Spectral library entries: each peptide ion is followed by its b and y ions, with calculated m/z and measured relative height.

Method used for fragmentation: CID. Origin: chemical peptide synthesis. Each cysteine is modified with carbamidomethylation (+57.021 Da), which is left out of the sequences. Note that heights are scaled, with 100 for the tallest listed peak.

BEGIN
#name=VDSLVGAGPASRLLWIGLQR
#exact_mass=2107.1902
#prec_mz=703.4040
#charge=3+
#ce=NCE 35
m/z,height,Annotation
215.103,1,b2
237.145,1,y4^2
302.135,2,b3
303.178,1,y2
386.727,1,y6^2
415.219,7,b4
416.262,4,y3
443.269,1,y7^2
473.283,12,y4
514.287,9,b5
555.799,1,b12^2
571.309,2,b6
577.861,1,y9^2
586.367,6,y5
612.341,3,b13^2
621.378,2,y10^2
642.346,7,b7
656.896,2,y11^2
668.883,10,b14^2
705.422,1,y12^2
733.933,40,y13^2
761.922,7,b15^2
769.452,8,y14^2
772.446,9,y6
796.420,1,b9
797.962,100,y15^2
846.975,2,b17^2
847.497,45,y16^2
867.457,1,b10
885.531,3,y7
903.517,1,b18^2
954.489,1,b11
967.547,2,b19^2
998.615,1,y8
1005.068,3,y19^2
1110.590,1,b12
1154.716,1,y9
1223.674,1,b13
1312.785,1,y11
1336.758,1,b14
1522.838,1,b15
END

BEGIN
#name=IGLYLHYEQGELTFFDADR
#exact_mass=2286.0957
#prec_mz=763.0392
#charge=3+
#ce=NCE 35
m/z,height,Annotation
284.197,1,b3
290.146,4,y2
349.205,1,b6^2
361.183,12,y3
385.677,6,y6^2
436.201,3,y7^2
447.260,3,b4
476.210,29,y4
492.743,6,y8^2
495.258,2,b8^2
557.264,1,y9^2
559.287,9,b9^2
560.344,3,b5
585.775,3,y10^2
587.798,4,b10^2
623.278,100,y5
649.804,3,y11^2
652.320,79,b11^2
697.403,12,b6
708.862,84,b12^2
770.347,52,y6
795.857,2,y13^2
832.920,34,b14^2
860.466,2,b7
864.387,2,y14^2
871.394,75,y7
906.454,23,b15^2
920.929,3,y15^2
963.967,12,b16^2
984.479,23,y8
989.509,9,b8
999.486,4,b17^2
1002.460,4,y16^2
1056.999,4,b18^2
1059.002,5,y17^2
1087.513,6,y18^2
1113.521,2,y9
1117.568,10,b9
1170.543,4,y10
1174.589,4,b10
1298.601,1,y11
1303.632,19,b11
1416.716,7,b12
1517.763,1,b13
END

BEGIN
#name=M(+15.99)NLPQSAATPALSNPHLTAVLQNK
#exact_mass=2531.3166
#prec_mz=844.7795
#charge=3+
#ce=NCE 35
m/z,height,Annotation
261.156,1,y2
262.086,25,b2
301.187,1,y5^2
375.170,100,b3
387.229,3,y7^2
389.214,3,y3
472.222,4,b4
502.298,9,y4
512.301,4,y9^2
560.827,11,y10^2
600.281,11,b5
601.367,15,y5
661.365,4,y12^2
672.404,5,y6
687.313,11,b6
717.907,6,y13^2
753.425,6,y14^2
758.350,52,b7
773.452,10,y7
823.901,39,b16^2
829.387,27,b8
880.443,8,b17^2
886.536,7,y8
887.994,66,y17^2
923.513,44,y18^2
930.435,13,b9
966.486,4,b19^2
1016.020,9,b20^2
1023.595,8,y9
1027.488,4,b10
1072.562,9,b21^2
1098.525,3,b11
1120.647,14,y10
1136.591,40,b22^2
1193.613,10,b23^2
1211.609,2,b12
1234.690,3,y11
1298.641,2,b13
1321.722,2,y12
1412.684,2,b14
1434.806,1,y13
1505.844,1,y14
1509.737,1,b15
1602.896,4,y15
1703.944,2,y16
1846.018,1,y18
END

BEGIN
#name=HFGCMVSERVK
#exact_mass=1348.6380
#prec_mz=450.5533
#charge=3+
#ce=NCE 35
m/z,height,Annotation
143.071,1,b2^2
147.113,3,y1
201.645,3,y3^2
246.181,2,y2
251.597,4,b4^2
266.166,1,y4^2
285.135,12,b2
309.682,15,y5^2
317.117,3,b5^2
342.156,1,b3
359.216,10,y6^2
366.651,4,b6^2
402.282,7,y3
410.167,6,b7^2
424.737,4,y7^2
502.187,44,b4
531.325,12,y4
533.263,33,y9^2
552.739,37,b9^2
602.273,21,b10^2
606.797,36,y10^2
618.357,100,y5
633.227,63,b5
717.425,14,y6
732.296,7,b6
819.328,1,b7
848.466,1,y7
948.370,2,b8
1008.497,1,y8
1065.518,1,y9
1104.471,1,b9
END

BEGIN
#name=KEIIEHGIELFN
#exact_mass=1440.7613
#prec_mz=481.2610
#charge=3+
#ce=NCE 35
m/z,height,Annotation
186.118,1,b3^2
258.145,1,b2
280.129,16,y2
307.181,1,b5^2
371.229,1,b3
393.213,3,y3
415.214,1,y7^2
460.764,4,b8^2
522.256,1,y4
525.285,32,b9^2
536.277,1,y9^2
581.827,100,b10^2
613.356,1,b5
635.340,6,y5
657.340,10,y11^2
692.361,1,y6
750.414,1,b6
807.436,1,b7
829.420,1,y7
920.520,1,b8
1049.563,1,b9
1162.647,1,b10
END

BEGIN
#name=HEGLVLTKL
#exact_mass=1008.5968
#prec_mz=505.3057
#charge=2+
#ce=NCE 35
m/z,height,Annotation
219.111,1,b4^2
260.197,26,y2
267.109,41,b2
287.202,1,y5^2
324.130,3,b3
325.187,5,b6^2
361.245,21,y3
372.255,1,y7^2
375.711,4,b7^2
436.776,1,y8^2
437.214,16,b4
439.758,8,b8^2
474.329,20,y4
536.283,35,b5
573.397,10,y5
649.367,77,b6
686.481,3,y6
743.503,63,y7
750.414,100,b7
872.545,29,y8
878.509,12,b8
END

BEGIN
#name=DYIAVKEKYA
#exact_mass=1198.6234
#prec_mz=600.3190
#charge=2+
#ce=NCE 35
m/z,height,Annotation
253.118,24,y2
279.098,57,b2
319.679,1,y5^2
369.213,2,y6^2
381.213,8,y3
392.182,38,b3
404.732,9,y7^2
410.216,1,b7^2
461.274,61,y8^2
463.219,33,b4
474.263,2,b8^2
510.256,12,y4
542.805,44,y9^2
555.795,100,b9^2
562.287,16,b5
638.351,50,y5
690.382,2,b6
737.419,47,y6
808.456,97,y7
819.425,13,b7
921.540,23,y8
947.520,42,b8
1084.604,1,y9
1110.583,1,b9
END

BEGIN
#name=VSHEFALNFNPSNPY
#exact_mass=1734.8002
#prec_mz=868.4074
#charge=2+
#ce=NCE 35
m/z,height,Annotation
279.134,34,y2
324.167,1,b3
393.177,3,y3
453.209,1,b4
480.209,1,y4
523.259,1,b9^2
577.262,26,y5
580.280,1,b10^2
600.278,3,b5
628.807,1,b11^2
671.315,6,b6
672.323,4,b12^2
691.305,10,y6
729.344,19,b13^2
775.357,3,y13^2
777.870,7,b14^2
784.399,18,b7
818.873,1,y14^2
838.373,6,y7
898.442,7,b8
952.416,10,y8
1045.510,20,b9
1065.500,3,y9
1136.537,3,y10
1159.553,49,b10
1256.606,2,b11
1283.605,1,y11
1343.638,8,b12
1412.648,1,y12
1457.681,100,b13
1549.707,1,y13
1554.734,1,b14
END